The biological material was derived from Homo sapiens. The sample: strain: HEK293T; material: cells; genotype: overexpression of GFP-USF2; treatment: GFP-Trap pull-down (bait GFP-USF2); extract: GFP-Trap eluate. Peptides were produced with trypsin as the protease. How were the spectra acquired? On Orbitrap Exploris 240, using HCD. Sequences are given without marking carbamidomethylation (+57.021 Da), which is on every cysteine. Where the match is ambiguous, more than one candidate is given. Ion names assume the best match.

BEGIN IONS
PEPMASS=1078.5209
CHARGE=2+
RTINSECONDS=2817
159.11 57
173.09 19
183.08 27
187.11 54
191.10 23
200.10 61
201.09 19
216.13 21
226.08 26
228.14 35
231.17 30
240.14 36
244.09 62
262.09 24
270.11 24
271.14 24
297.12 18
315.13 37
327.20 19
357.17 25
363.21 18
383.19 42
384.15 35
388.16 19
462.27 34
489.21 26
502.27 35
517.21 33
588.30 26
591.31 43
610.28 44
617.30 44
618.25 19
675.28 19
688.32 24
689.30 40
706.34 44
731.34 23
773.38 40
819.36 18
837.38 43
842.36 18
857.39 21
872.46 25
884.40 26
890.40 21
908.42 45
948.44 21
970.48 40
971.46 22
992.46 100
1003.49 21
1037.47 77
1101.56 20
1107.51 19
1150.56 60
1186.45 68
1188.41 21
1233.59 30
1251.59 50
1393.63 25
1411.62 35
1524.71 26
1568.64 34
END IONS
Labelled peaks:
231.17: y2
363.21: b3
462.27: b4
591.31: b5
706.34: b6
837.38: b7
908.42: b8
1037.47: b9
1150.56: b10
1251.59: b11
1411.62: b12
1524.71: b13
884.40: b15 2+
1101.56: y10-H2O
890.40: b8-H2O
1233.59: b11-H2O
617.30: b11-H2O 2+
1393.63: b12-H2O
297.12: NEA-H2O internal
315.13: NEA internal
357.17: LNE internal
388.16: CLN internal
489.21: TCLN internal
517.21: CLNE internal
What it could be:
#1 FSKVEDMAELTCLNEASVL [almost certain, 99%]
Mods: only the fixed ones; Elemental formula: C92H150N22O33S2; Precursor mass error: +4.4 ppm; Matched intensity: 39%; Bonds covered: 13 of 18; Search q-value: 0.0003; Precursor neutral mass: 2155.027 Da; Order not shown by the fragments: F1-K3, N14-E15, A16-S17, V18-L19